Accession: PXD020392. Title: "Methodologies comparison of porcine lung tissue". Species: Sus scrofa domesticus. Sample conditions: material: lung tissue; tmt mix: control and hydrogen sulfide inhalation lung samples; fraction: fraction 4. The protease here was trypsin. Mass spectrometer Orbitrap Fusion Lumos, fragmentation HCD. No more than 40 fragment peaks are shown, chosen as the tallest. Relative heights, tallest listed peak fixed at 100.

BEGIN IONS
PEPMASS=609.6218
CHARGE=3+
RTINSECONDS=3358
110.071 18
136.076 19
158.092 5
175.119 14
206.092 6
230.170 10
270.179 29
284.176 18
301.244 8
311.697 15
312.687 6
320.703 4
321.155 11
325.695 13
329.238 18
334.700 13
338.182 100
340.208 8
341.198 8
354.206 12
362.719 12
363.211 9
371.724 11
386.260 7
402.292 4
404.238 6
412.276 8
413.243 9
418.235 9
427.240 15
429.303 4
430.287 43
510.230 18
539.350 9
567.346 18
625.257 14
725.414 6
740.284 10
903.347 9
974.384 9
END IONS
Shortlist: {"[TMT6plex]-VTHTGQAYDDGDYR": "99%"}
PTMs: a TMT 6/10/11-plex tag on the N-terminus; Calculated mass: 1825.8434 Da; Explained intensity: 78%; Bond coverage: 12 of 13; From protein: NADH dehydrogenase [ubiquinone] iron-sulfur protein 6, mitochondrial (NDUFS6, A0A4X1THU2); Position in protein: 38-51; Measured neutral mass: 1825.844 Da; Order taken from the database: G11-D12
Peak labels: y1 at 175.119, y2 at 338.182, y4 at 510.230, y5 at 625.257, y6 at 740.284, y7 at 903.347, y8 at 974.384, b1 at 329.238, b2 at 430.287, b3 at 567.346, b3++ at 284.176, b4++ at 334.700, b5 at 725.414, b5++ at 363.211, b6++ at 427.240, y1-NH3 at 158.092, y2-NH3 at 321.155, b2-H2O at 412.276, b4-H2O++ at 325.695, b5-H2O++ at 354.206, b6-H2O++ at 418.235, a1 at 301.244, a2 at 402.292, a3 at 539.350, immonium H at 110.071, immonium Y at 136.076, tag ion at 230.170